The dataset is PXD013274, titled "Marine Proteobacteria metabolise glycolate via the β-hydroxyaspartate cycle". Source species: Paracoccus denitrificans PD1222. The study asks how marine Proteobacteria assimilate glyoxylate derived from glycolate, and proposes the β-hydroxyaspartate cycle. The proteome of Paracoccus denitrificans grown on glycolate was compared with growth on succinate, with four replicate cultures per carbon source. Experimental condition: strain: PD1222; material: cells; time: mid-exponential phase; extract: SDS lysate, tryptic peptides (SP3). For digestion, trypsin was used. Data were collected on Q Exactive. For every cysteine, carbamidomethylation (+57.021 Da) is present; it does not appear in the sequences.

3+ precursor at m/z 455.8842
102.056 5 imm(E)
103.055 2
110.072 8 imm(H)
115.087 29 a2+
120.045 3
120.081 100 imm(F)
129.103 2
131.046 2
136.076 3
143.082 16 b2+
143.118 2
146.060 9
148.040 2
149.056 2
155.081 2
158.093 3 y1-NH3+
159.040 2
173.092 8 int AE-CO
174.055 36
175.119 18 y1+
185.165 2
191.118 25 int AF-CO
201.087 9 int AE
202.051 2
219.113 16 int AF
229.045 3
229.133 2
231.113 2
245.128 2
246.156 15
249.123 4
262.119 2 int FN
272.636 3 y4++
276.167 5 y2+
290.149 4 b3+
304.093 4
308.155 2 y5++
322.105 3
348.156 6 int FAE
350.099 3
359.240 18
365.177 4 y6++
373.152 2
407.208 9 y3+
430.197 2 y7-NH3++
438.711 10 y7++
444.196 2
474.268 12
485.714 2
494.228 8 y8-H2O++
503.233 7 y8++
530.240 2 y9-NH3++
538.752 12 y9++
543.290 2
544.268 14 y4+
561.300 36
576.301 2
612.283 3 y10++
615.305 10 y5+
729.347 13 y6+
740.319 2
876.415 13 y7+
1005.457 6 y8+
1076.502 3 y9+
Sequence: AAFAEFNAHMTR, probability 0.99
Explained intensity: 67%; Backbone bonds with an ion: 10 of 11; Order not shown by the fragments: none